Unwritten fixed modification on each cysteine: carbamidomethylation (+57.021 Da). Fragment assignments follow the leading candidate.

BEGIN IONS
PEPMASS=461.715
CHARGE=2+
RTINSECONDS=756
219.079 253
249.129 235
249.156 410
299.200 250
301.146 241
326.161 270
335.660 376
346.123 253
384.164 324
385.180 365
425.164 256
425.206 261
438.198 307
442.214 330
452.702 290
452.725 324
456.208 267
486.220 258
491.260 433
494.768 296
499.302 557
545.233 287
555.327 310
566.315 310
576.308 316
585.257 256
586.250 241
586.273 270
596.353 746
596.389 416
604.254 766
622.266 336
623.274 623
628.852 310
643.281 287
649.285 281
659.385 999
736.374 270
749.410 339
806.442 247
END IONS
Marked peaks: none
Candidates: no peptide assigned

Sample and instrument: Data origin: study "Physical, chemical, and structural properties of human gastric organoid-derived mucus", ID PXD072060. The study covers Homo sapiens and Sus scrofa domesticus. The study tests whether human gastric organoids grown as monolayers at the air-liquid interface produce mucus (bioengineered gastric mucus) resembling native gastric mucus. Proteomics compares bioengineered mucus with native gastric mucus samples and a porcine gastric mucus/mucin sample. Mucus proteins digested with S-Trap; nanoLC on a μPAC column (water/80% acetonitrile, 0.1% formic acid, 95 min gradient) with a Vanquish Neo coupled to a timsTOF Pro in PASEF mode. Digestion was done with trypsin. The instrument in this experiment was Bruker Daltonics timsTOF series.